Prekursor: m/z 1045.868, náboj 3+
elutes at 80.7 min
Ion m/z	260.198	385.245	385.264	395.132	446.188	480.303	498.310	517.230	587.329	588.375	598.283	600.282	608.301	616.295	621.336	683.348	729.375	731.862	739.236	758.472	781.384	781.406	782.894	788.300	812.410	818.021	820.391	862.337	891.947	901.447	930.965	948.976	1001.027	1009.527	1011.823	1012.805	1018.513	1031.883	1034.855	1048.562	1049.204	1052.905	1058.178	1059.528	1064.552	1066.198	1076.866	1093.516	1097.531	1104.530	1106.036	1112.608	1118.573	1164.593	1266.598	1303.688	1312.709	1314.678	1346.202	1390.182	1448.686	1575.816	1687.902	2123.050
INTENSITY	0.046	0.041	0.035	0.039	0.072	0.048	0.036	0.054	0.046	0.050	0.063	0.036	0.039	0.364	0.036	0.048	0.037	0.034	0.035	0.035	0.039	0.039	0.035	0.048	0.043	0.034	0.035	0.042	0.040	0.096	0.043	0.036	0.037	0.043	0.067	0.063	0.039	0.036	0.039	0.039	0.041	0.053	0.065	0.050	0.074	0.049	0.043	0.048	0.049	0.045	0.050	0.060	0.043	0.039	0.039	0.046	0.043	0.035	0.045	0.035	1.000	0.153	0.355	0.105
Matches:
* TENTAVANVLVYEGLLPC[Carbamidomethyl]ADC[Carbamidomethyl]SGIQTVLK, probable
Modifications: carbamidomethylation on C18 and carbamidomethylation on C21
Formula: C135H223N35O46S2
Calculated mass: 3134.5628 Da
Cleavages seen: 12 of 28
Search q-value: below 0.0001
Source protein: Copper homeostasis protein (Lipoprotein) (SAMN05444388_11276, A0A1M5TX98)
Protein positions: 38-66
Species: Flavobacterium johnsoniae
Measured neutral mass: 3134.582 Da
Residues the ladder does not order: T1-T4, A7-V9, E13-L15, P17-S22, G23-I24, Q25-V27, L28-K29
Marked peaks:
  260.198 y2
  588.375 y5
  758.472 y7
  1448.686 y13
  781.384 y14++
  930.965 y17++
  2123.050 y19
  1118.573 y20++
  446.188 b4
  517.230 b5
  616.295 b6
  1112.608 b11
  1687.902 b16
  598.283 b6-H2O

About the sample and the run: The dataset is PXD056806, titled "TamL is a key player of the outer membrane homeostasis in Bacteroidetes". Material from Flavobacterium johnsoniae was analysed. Sample conditions: medium: CYE medium. enzyme=trypsin. MS/MS acquired on timsTOF Pro.